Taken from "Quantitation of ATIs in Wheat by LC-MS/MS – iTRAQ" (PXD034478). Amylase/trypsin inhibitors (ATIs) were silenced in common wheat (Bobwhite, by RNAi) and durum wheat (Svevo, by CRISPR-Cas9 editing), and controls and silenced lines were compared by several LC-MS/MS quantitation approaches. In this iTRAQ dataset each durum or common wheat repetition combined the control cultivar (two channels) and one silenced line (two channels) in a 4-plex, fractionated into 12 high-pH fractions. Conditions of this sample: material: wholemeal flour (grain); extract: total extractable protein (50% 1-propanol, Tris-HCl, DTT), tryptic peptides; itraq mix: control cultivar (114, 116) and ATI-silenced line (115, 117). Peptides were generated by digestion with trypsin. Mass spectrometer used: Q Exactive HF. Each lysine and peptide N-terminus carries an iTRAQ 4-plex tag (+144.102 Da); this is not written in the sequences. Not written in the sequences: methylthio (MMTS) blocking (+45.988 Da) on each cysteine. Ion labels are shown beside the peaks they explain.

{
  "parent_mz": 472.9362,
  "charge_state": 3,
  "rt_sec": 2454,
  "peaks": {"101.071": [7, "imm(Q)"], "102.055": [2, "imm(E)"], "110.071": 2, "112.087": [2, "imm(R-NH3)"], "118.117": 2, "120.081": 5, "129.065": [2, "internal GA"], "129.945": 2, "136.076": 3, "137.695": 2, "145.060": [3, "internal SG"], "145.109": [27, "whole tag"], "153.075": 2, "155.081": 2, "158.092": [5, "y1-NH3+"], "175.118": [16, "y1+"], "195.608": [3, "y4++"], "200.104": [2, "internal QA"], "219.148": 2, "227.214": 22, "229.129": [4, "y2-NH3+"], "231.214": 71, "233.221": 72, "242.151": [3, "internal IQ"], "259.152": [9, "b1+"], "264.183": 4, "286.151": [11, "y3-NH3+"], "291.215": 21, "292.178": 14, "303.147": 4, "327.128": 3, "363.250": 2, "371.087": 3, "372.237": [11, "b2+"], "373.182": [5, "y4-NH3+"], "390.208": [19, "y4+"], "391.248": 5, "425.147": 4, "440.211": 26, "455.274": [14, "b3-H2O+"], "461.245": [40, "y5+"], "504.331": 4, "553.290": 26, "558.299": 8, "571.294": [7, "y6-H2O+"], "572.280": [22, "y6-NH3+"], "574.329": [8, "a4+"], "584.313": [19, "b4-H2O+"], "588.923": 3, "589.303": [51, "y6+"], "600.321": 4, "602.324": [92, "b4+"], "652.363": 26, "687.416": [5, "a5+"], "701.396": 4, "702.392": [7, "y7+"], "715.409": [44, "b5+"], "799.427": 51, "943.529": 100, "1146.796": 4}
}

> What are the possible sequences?
NITEIIQASGAR
Match probability: 0.99

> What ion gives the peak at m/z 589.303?
The peak at m/z 589.303 comes from y6+, that is, the last 6 residues (QASGAR), charge 1+.

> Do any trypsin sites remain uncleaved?
The peptide contains none.

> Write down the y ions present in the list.
y1, y4, y5, y6 and y7.